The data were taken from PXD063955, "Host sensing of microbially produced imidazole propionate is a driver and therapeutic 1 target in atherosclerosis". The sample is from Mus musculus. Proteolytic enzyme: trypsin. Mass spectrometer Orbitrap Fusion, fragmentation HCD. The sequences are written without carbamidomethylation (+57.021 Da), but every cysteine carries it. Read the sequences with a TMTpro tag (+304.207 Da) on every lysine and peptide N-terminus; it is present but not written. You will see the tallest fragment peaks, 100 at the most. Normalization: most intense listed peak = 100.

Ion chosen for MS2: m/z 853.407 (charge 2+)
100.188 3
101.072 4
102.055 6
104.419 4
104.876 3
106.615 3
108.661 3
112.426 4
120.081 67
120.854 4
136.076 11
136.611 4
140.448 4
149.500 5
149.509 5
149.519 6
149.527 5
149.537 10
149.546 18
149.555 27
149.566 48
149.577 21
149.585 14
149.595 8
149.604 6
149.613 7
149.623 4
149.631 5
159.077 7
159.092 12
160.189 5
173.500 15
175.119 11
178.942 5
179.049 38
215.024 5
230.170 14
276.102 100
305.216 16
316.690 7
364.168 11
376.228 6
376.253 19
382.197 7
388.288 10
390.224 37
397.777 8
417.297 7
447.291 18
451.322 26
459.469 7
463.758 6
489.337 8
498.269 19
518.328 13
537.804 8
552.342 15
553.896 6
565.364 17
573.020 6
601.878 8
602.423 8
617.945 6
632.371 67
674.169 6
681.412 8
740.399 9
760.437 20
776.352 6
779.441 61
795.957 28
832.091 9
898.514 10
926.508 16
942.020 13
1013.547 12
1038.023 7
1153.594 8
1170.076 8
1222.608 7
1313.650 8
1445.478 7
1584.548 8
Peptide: AAANFFSASCVPC, probability 99%
Modifications: only the fixed ones
Elemental formula: C68[13C]7H113N17[15N]2O22S2
Calculated mass: 1704.7925 Da
Matched intensity: 39%
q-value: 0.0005
Source protein: Serotransferrin (TF, Q29443)
Protein positions: 167-179
Cleavage: one end was not made by the enzyme
Residues the ladder does not order: A8-V11
Annotation:
120.081 immonium F
179.049 y1
276.102 y2
305.216 intact tag
376.253 b1
447.291 b2
518.328 b3
632.371 b4
779.441 b5
898.514 a6
926.508 b6
1013.547 b7
1153.594 b9-H2O